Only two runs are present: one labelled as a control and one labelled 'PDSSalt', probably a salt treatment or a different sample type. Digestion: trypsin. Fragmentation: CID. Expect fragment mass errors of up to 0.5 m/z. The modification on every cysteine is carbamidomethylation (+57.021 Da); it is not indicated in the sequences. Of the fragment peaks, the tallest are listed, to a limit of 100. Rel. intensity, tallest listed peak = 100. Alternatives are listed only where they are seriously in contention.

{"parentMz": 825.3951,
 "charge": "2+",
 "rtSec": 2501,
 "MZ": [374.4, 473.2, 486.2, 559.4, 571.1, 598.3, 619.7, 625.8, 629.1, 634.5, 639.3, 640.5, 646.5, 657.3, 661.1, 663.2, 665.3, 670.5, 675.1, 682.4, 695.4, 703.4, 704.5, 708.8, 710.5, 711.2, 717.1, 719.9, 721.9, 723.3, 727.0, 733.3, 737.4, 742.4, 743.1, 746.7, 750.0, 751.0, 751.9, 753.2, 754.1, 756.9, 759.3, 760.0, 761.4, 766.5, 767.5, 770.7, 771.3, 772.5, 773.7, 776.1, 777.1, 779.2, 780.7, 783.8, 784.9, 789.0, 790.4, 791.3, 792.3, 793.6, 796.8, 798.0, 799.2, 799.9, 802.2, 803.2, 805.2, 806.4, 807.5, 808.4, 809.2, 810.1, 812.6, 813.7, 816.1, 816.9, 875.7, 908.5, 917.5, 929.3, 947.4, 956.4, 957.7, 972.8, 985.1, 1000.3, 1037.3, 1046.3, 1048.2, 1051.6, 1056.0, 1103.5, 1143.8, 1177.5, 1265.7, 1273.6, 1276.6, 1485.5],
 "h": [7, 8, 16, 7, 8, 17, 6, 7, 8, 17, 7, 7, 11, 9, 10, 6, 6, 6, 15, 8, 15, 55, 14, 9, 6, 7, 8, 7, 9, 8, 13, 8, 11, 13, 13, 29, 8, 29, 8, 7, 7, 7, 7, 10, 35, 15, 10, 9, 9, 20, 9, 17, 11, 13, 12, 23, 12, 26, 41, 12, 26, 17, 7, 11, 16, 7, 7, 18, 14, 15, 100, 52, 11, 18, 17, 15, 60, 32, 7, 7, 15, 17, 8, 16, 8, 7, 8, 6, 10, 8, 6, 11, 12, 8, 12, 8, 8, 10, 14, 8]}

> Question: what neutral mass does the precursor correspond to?
1648.776 Da, found by subtracting 1.00728 from the m/z and multiplying the difference by 2.

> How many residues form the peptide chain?
The peptide is 16 residues long.

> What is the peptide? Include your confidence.
ASSGEDGETITEVNIK
Chance of being right: 99%

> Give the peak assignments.
374.4 = y3 +NIK, 473.2 = y4 +V, 703.4 = y6 +TE, 917.5 = y8 +TI, 1103.5 = y10 +GE, 733.3 = b8, 947.4 = b10 +TI, 1177.5 = b12 +TE, 1276.6 = b13 +V, 929.3 = b10-H2O, 704.5 = y6+i

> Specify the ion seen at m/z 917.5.
m/z 917.5, ion y8, the last 8 residues (TITEVNIK), charge 1+.

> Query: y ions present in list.
y3, y4, y6, y8 and y10.

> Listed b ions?
b8, b10, b12 and b13.

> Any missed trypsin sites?
No, none.